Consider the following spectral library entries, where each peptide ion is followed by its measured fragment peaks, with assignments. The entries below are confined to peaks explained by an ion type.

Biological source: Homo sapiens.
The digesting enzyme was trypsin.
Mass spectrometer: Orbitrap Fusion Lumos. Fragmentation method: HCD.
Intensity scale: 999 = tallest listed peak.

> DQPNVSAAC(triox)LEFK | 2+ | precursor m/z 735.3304
120.081, 238 <imm. F>
129.102, 169 <y1-H2O>
130.086, 175 <y1-NH3>
147.113, 326 <y1>
212.103, 468 <int PN>
215.139, 111 <int LE-CO>
216.098, 105 <a2>
226.082, 100 <b2-H2O>
227.066, 235 <b2-NH3>
243.134, 88 <int LE>
244.093, 501 <b2>
294.181, 743 <y2>
311.171, 479 <int PNV>
398.204, 120 <int PNVS>
405.213, 433 <y3-H2O>
423.224, 999 <y3>
469.240, 94 <int PNVSA>
536.308, 347 <y4>
540.279, 211 <int PNVSAA>
554.257, 185 <b5>
687.301, 206 <y5>
758.338, 147 <y6>
916.409, 172 <y8>
1226.573, 204 <y11>
Estimated probability: 90%